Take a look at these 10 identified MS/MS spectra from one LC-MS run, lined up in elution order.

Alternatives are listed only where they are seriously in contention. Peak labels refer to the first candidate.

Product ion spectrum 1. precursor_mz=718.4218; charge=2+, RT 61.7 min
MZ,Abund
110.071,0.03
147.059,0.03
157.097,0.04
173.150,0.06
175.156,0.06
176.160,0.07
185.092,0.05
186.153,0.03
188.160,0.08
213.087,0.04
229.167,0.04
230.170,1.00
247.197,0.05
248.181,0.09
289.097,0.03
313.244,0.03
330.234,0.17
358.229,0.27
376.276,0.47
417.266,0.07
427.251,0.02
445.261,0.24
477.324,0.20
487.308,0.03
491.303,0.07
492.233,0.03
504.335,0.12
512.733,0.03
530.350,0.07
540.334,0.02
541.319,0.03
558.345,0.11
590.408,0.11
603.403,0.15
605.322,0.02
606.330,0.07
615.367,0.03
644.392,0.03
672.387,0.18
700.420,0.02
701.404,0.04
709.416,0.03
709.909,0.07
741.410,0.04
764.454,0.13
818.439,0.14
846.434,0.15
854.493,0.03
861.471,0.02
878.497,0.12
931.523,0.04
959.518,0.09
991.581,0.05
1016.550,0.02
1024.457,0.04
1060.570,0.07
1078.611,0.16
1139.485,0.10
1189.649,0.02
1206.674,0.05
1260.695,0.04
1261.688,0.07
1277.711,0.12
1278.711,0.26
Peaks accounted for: 230.170 (tag ion) | 289.097 (internal NC[+71.0371]) | 330.234 (a1) | 358.229 (b1) | 376.276 (y1) | 417.266 (a2) | 427.251 (b2-H2O) | 445.261 (b2) | 477.324 (y2) | 530.350 (a3) | 540.334 (b3-H2O) | 541.319 (b3-NH3) | 558.345 (b3) | 590.408 (y3) | 644.392 (a4) | 672.387 (b4) | 709.416 (prec-H2O^2) | 709.909 (prec-NH3^2) | 764.454 (y4) | 818.439 (a5) | 846.434 (b5) | 861.471 (y5-NH3) | 878.497 (y5) | 931.523 (a6) | 959.518 (b6) | 991.581 (y6) | 1060.570 (b7) | 1078.611 (y7)
Sequence: [+229.1629]-QSLNC[+71.0371]LTK[+229.1629]
Probability: 0.90
Source protein: Glutathione S-transferase LANCL1 (LANCL1, O43813)

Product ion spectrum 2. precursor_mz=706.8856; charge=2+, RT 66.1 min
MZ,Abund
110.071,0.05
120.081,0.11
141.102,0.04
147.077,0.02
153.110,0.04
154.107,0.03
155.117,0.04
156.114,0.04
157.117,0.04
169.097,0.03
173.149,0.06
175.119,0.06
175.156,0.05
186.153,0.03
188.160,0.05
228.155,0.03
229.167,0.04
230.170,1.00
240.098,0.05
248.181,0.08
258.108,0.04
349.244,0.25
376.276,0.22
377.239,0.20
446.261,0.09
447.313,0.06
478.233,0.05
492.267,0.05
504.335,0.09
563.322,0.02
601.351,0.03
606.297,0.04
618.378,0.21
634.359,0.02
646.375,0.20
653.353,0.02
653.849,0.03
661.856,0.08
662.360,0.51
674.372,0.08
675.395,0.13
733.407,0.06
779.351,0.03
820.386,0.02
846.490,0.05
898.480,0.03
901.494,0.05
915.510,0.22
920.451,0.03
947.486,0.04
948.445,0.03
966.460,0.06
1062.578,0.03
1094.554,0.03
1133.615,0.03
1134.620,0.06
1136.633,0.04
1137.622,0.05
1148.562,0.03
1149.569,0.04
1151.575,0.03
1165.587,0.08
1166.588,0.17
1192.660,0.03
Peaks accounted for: 230.170 (tag ion) | 376.276 (y1) | 447.313 (y2) | 504.335 (y3) | 601.351 (y4-NH3) | 618.378 (y4) | 662.360 (b3-H2O) | 733.407 (y5) | 846.490 (y6) | 948.445 (b6-H2O) | 966.460 (b6)
Sequence: [+229.1629]-YC[+71.0371]LDNGAK[+229.1629]
Probability: 0.90
Source protein: Phosphoglycerate kinase 2 (PGK2, P07205)

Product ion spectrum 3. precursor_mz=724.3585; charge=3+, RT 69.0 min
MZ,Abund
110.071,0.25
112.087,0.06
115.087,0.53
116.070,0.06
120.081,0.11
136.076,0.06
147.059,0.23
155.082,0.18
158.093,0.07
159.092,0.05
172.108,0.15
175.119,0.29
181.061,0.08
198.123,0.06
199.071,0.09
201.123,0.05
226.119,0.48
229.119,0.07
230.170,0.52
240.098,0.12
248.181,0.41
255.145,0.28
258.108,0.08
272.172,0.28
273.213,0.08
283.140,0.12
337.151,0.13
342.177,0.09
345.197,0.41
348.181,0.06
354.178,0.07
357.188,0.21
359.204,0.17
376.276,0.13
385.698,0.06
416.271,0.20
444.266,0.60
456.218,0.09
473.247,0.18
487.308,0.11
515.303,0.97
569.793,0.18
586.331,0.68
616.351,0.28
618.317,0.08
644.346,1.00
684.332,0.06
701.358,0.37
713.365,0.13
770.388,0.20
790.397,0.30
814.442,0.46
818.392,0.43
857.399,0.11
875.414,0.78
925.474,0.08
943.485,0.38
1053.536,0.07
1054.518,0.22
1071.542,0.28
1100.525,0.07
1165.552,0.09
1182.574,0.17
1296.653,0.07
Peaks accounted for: 112.087 (imm. R-NH3) | 155.082 (internal GP) | 158.093 (y1-NH3) | 175.119 (y1) | 198.123 (internal PQ-CO) | 201.123 (internal LD-CO) | 226.119 (internal PQ) | 229.119 (internal LD) | 230.170 (tag ion) | 240.098 (internal QE-H2O) | 255.145 (y2-NH3) | 258.108 (internal QE) | 272.172 (y2) | 283.140 (internal GPQ) | 342.177 (y3-NH3) | 345.197 (b1) | 354.178 (internal PQQ) | 359.204 (y3) | 416.271 (a2) | 444.266 (b2) | 456.218 (y4-NH3) | 473.247 (y4) | 487.308 (a3) | 515.303 (b3) | 586.331 (y5) | 616.351 (a4) | 644.346 (b4) | 684.332 (y6-NH3) | 701.358 (y6) | 790.397 (a5) | 814.442 (y7) | 818.392 (b5) | 857.399 (b6-H2O) | 875.414 (b6) | 925.474 (y8-H2O) | 943.485 (y8) | 1053.536 (y9-H2O) | 1054.518 (y9-NH3) | 1071.542 (y9) | 1100.525 (b8) | 1182.574 (y10-NH3) | 1296.653 (y11)
Sequence: [+229.1629]-DVAEC[+71.0371]GPQQELDLNSPR
Probability: 0.90
Source protein: Mini-chromosome maintenance complex-binding protein (MCMBP, Q9BTE3)

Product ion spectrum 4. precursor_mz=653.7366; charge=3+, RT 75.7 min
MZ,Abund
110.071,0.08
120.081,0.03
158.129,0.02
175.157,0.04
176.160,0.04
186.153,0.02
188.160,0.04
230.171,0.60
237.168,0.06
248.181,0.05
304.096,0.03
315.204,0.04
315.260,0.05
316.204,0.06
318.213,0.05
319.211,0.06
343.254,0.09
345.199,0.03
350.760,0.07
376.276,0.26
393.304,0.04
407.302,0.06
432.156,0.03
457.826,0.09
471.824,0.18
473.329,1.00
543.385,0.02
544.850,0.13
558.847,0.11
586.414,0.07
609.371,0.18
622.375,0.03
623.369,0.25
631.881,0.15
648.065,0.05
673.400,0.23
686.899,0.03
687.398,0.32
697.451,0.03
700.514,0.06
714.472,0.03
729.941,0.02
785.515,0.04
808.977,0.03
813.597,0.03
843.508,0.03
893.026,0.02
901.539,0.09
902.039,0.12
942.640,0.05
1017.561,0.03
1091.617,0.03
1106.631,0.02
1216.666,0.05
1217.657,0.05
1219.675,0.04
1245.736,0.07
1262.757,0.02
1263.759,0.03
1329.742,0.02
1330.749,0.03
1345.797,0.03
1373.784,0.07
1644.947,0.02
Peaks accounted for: 230.171 (tag ion) | 237.168 (y2^2) | 304.096 (internal EC[+71.0371]) | 315.260 (a1) | 343.254 (b1) | 350.760 (b2^2) | 376.276 (y1) | 407.302 (b3^2) | 432.156 (internal C[+71.0371]EQ) | 471.824 (b4^2) | 473.329 (y2) | 558.847 (b5^2) | 586.414 (y3) | 623.369 (b6^2) | 648.065 (prec-NH3^3) | 687.398 (b7^2) | 697.451 (y4-NH3) | 700.514 (b2) | 714.472 (y4) | 808.977 (y9^2) | 813.597 (b3) | 843.508 (y5) | 942.640 (b4) | 1017.561 (y6) | 1245.736 (b6) | 1345.797 (a7) | 1373.784 (b7)
Sequence: [+229.1629]-IK[+229.1629]LEC[+71.0371]EQIPK[+229.1629]
Probability: 0.90
Source protein: Zinc finger CCCH domain-containing protein 8 (ZC3H8, Q8N5P1)

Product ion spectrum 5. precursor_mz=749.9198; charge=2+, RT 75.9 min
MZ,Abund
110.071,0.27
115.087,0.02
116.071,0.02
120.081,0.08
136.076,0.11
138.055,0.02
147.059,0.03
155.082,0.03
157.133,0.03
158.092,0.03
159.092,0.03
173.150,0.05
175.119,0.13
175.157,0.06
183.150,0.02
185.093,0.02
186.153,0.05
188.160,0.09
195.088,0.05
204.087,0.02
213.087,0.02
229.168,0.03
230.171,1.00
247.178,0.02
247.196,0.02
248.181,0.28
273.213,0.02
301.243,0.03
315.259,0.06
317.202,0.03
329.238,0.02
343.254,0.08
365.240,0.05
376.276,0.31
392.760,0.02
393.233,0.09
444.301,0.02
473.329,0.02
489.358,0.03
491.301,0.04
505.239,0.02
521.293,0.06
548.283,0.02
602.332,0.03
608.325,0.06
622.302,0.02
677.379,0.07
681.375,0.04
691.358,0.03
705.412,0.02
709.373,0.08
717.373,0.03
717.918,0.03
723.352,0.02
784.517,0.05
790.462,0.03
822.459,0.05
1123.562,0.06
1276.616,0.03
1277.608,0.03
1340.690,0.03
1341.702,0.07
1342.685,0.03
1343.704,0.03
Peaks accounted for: 136.076 (imm. Y) | 159.092 (imm. W) | 230.171 (tag ion) | 365.240 (a1) | 376.276 (y1) | 393.233 (b1) | 491.301 (y2) | 521.293 (b2) | 608.325 (b3) | 677.379 (y3) | 681.375 (a4) | 691.358 (b4-H2O) | 709.373 (b4) | 790.462 (y4) | 822.459 (b5) | 1123.562 (b7)
Sequence: (tmt)-YQSTLWDK(tmt)
Probability: 0.99
Mass error: +1.1 ppm; Bonds covered: 7 of 7; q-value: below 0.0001; Source protein: tRNA-dihydrouridine(20) synthase [NAD(P)+]-like (DUS2, Q9NX74)

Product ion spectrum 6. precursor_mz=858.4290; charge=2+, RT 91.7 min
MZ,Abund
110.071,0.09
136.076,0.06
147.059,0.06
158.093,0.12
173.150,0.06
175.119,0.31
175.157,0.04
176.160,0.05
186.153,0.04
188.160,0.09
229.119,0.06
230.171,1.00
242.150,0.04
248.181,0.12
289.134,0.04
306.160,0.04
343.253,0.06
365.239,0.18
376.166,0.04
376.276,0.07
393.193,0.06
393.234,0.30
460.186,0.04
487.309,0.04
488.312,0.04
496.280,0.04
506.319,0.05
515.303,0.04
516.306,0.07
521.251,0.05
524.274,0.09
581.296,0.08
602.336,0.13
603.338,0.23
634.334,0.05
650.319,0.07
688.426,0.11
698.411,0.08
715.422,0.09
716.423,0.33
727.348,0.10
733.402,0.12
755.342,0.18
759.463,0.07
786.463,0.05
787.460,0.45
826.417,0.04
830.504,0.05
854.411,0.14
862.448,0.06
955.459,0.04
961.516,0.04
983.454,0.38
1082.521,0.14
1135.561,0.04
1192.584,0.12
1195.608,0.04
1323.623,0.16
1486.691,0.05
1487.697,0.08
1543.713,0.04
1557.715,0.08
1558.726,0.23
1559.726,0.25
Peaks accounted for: 136.076 (imm. Y) | 158.093 (y1-NH3) | 175.119 (y1) | 230.171 (tag ion) | 289.134 (y2-NH3) | 306.160 (y2) | 365.239 (a1) | 376.166 (y3-NH3) | 393.193 (y3) | 393.234 (b1) | 460.186 (internal GC[+71.0371]VE) | 496.280 (a2) | 521.251 (y4) | 524.274 (b2) | 581.296 (b3) | 634.334 (y5) | 727.348 (a4) | 733.402 (y6) | 755.342 (b4) | 826.417 (a5) | 854.411 (b5) | 862.448 (y7) | 955.459 (a6) | 961.516 (y8) | 983.454 (b6) | 1082.521 (b7) | 1135.561 (y9) | 1192.584 (y10) | 1195.608 (b8) | 1323.623 (y11)
Sequence: [+229.1629]-YMGC[+71.0371]VEVLQSMR
Probability: 0.90

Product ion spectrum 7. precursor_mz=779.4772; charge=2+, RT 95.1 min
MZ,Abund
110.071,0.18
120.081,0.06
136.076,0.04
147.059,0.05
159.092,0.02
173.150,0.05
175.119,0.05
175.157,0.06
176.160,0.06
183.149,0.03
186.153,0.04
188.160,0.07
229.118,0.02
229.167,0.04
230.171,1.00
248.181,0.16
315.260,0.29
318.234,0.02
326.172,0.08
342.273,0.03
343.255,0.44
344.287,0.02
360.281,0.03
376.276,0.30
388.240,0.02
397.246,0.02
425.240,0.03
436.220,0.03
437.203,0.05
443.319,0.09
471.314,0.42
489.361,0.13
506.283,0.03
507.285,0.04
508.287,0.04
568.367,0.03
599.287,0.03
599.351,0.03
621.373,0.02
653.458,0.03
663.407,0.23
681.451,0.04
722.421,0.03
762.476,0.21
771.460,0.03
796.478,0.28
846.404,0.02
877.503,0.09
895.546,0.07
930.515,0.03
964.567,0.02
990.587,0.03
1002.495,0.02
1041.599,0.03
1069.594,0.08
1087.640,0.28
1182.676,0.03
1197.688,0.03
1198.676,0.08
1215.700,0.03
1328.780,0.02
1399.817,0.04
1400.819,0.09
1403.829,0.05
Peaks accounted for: 229.118 (internal LD) | 230.171 (tag ion) | 315.260 (a1) | 326.172 (internal PLD) | 343.255 (b1) | 376.276 (y1) | 425.240 (internal PLDV) | 443.319 (a2) | 471.314 (b2) | 489.361 (y2) | 568.367 (b3) | 599.287 (internal PLDVC[+71.0371]) | 599.351 (y8-H2O^2) | 653.458 (a4) | 663.407 (y3) | 681.451 (b4) | 762.476 (y4) | 796.478 (b5) | 877.503 (y5) | 895.546 (b6) | 990.587 (y6) | 1041.599 (a7) | 1069.594 (b7) | 1087.640 (y7) | 1182.676 (b8) | 1197.688 (y8-H2O) | 1198.676 (y8-NH3) | 1215.700 (y8)
Sequence: [+229.1629]-IQPLDVC[+71.0371]IK[+229.1629]
Probability: 0.90
Source protein: Pogo transposable element with ZNF domain (POGZ, Q7Z3K3)

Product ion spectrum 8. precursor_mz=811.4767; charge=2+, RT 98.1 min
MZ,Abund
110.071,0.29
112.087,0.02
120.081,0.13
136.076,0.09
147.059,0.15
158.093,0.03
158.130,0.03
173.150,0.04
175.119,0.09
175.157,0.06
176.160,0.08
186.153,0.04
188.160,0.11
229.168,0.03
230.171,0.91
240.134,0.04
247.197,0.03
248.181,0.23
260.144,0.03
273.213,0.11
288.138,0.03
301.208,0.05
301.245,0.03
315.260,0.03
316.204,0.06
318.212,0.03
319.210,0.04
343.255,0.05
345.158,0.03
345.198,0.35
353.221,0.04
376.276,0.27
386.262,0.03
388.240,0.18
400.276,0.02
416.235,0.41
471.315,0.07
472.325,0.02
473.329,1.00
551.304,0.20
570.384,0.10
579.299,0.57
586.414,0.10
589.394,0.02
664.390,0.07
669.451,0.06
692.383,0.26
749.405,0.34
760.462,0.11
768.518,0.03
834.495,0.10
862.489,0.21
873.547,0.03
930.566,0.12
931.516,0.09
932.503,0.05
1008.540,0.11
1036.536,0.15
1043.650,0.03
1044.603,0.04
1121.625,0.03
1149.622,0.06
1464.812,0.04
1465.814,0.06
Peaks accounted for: 136.076 (imm. Y) | 230.171 (tag ion) | 260.144 (internal LC[+71.0371]-CO) | 288.138 (internal LC[+71.0371]) | 345.158 (internal GLC[+71.0371]) | 345.198 (b1) | 376.276 (y1) | 388.240 (a2) | 416.235 (b2) | 473.329 (y2) | 551.304 (a3) | 579.299 (b3) | 586.414 (y3) | 664.390 (a4) | 692.383 (b4) | 749.405 (b5) | 760.462 (y4) | 834.495 (a6) | 862.489 (b6) | 873.547 (y5) | 930.566 (y6) | 1008.540 (a7) | 1036.536 (b7) | 1043.650 (y7) | 1121.625 (a8) | 1149.622 (b8)
Sequence: [+229.1629]-DAYIGLC[+71.0371]LPK[+229.1629]
Probability: 0.90
Source protein: PAX3- and PAX7-binding protein 1 (PAXBP1, Q9Y5B6)

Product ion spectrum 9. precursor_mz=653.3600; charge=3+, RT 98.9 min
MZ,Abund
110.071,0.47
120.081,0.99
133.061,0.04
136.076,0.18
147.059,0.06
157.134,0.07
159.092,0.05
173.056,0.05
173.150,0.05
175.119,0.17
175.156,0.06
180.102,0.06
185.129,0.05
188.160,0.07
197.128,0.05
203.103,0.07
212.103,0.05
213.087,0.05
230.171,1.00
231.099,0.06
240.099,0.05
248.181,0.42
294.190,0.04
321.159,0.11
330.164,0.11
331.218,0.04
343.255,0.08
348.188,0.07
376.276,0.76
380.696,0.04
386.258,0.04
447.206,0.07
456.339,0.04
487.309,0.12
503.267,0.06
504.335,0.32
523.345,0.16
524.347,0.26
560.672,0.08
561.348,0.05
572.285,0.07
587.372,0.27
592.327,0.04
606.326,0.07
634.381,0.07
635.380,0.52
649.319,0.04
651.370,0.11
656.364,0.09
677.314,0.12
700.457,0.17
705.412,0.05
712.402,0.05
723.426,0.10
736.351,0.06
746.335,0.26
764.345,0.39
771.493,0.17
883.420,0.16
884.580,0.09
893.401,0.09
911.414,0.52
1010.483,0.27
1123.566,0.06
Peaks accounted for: 120.081 (imm. F) | 230.171 (tag ion) | 331.218 (a1) | 376.276 (y1) | 487.309 (y2-NH3) | 503.267 (b3) | 504.335 (y2) | 587.372 (y3-CH4SO) | 649.319 (a4) | 651.370 (y3) | 677.314 (b4) | 700.457 (y4-CH4SO) | 736.351 (a5) | 746.335 (b5-H2O) | 764.345 (b5) | 771.493 (y5-CH4SO) | 883.420 (a6) | 884.580 (y6-CH4SO) | 893.401 (b6-H2O) | 911.414 (b6) | 1010.483 (b7) | 1123.566 (b8)
Sequence: [+229.1629]-ESGC[+71.0371]SFVLALM[+15.9949]QK[+229.1629]
Probability: 0.90
Source protein: Calpain-1 catalytic subunit (CAPN1, P07384)

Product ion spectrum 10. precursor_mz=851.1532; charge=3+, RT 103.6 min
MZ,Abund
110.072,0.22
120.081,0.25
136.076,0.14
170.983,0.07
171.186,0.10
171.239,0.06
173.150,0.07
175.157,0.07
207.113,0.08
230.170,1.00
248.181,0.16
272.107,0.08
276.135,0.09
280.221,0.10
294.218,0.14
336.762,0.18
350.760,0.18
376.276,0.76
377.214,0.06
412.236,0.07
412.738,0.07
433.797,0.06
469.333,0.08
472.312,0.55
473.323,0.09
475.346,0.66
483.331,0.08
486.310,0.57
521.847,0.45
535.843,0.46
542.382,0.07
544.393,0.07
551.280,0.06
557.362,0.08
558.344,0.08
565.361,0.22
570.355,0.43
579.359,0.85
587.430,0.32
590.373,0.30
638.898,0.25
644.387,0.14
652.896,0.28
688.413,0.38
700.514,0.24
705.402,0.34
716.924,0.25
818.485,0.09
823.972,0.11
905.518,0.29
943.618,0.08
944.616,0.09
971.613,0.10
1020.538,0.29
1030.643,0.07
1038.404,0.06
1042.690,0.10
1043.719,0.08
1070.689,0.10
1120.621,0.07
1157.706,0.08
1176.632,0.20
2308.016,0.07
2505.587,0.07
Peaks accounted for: 120.081 (imm. F) | 230.170 (tag ion) | 272.107 (internal PC[+71.0371]) | 276.135 (internal FAG) | 294.218 (b1^2) | 350.760 (b2^2) | 376.276 (y1) | 475.346 (y2) | 486.310 (b4^2) | 535.843 (b5^2) | 570.355 (b6-H2O^2) | 579.359 (b6^2) | 587.430 (b1) | 590.373 (y3) | 644.387 (b7-NH3^2) | 652.896 (b7^2) | 688.413 (b8^2) | 700.514 (b2) | 705.402 (y4) | 716.924 (b9^2) | 818.485 (y5) | 823.972 (b11^2) | 905.518 (y6) | 943.618 (a4) | 944.616 (a4 iso1) | 971.613 (b4) | 1020.538 (y7) | 1042.690 (a5) | 1070.689 (b5) | 1157.706 (b6) | 1176.632 (y9)
Sequence: [+229.1629]-K[+229.1629]LPC[+71.0371]VSFAGVDSLDDVK[+229.1629]
Probability: 0.90
Source protein: Protein TASOR (TASOR, Q9UK61)

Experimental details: Sampled organism(s): Homo sapiens. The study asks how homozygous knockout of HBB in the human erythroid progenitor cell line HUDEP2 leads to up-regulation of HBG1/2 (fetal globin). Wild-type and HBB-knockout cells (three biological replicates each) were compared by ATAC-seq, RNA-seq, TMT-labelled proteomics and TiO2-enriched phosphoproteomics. Recorded for this sample: strain: HUDEP2; material: cells; mixed conditions: wild type and HBB knockout. Digestion protease: trypsin. Instrument = LTQ Orbitrap; fragmentation = HCD.